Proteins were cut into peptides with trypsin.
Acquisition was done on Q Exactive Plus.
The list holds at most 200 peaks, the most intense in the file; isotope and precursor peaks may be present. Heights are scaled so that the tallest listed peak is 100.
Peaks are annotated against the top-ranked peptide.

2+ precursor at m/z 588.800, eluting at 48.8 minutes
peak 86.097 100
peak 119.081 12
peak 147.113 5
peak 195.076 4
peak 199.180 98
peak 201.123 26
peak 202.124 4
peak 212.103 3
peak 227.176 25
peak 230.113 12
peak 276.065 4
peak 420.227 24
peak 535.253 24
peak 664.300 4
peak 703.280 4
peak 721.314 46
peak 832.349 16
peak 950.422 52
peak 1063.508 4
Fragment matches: {"147.113": "y1 +K", "420.227": "y3 +C(cam)I", "535.253": "y4 +N(deam)", "664.300": "y5 +E", "721.314": "y6 +G", "950.422": "y8 +TQ", "1063.508": "y9 +I", "227.176": "b2 +LI", "832.349": "y7-17", "199.180": "a2", "212.103": "int TQ-18", "230.113": "int TQ", "276.065": "int N(deam)C(cam)", "86.097": "immonium L/I"}
Proposed peptide: LITQGEN(deam)C(cam)IK (confidence 99%)
PTMs: deamidation on N7 and carbamidomethylation on C8; Monoisotopic mass: 1175.5856 Da; Backbone bonds with an ion: 7 of 9; Neutral mass: 1175.585 Da; Order taken from the database: T3-Q4, C8-I9